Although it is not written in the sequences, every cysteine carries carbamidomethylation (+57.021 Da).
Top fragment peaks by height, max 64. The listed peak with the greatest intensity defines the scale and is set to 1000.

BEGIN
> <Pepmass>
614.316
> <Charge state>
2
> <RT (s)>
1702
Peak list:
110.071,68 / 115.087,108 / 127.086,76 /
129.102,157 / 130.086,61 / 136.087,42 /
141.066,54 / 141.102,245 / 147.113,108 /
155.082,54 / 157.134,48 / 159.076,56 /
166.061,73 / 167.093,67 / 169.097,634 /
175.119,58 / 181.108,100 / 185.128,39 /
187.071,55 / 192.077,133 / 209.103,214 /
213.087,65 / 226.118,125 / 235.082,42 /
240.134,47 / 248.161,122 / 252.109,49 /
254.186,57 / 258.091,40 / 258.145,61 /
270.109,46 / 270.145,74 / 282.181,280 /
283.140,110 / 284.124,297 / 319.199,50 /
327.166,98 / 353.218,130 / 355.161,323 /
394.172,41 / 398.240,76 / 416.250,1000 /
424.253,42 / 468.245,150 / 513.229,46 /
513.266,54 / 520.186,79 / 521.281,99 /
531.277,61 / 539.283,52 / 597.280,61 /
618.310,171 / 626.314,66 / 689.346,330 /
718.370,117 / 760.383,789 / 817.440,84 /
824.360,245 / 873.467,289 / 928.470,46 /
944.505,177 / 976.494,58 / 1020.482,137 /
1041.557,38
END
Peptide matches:
#1 ADPAIAASDPATK (confidence 99%)
Chemical formula: C52H86N14O20
From protein: A-kinase anchor protein 12 (AKAP12, Q02952)
Residues: 42-54
Taxon: Homo sapiens
Observed mass: 1226.617 Da
Order taken from the database: A1-D2
Assignments:
- 416.250: y4
- 760.383: y8
- 169.097: PA internal
- 689.346: y7
- 355.161: b4
- 284.124: b3
- 873.467: y9
- 282.181: PAI internal
- 141.102: PA-CO internal
- 944.505: y10
- 618.310: y6
- 129.102: y1-H2O
- 468.245: b5
- 353.218: PAIA internal
- 248.161: y2
- 147.113: y1
- 521.281: y11++
- 327.166: a4
- 398.240: y4-H2O
- 270.145: PAT internal
- 213.087: DP internal
- 130.086: y1-NH3
- 531.277: y5
- 159.076: a2
- 187.071: b2
- 513.266: y5-H2O
- 539.283: b6
- 319.199: y3
- 157.134: AI-CO internal
- 424.253: PAIAA internal
- 185.128: AI internal
- 1041.557: y11

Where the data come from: Sample species: Homo sapiens. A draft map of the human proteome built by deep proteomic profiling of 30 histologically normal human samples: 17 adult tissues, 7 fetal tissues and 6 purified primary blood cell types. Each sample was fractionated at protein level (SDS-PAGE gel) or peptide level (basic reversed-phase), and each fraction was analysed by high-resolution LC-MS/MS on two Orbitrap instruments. Sample details: clinical group: histologically normal; time: adult; material: colon; extract: basic reversed-phase peptide fractionation; method: basic reversed-phase fractionation, LTQ Orbitrap Elite; fraction: 13. Method used for fragmentation: HCD.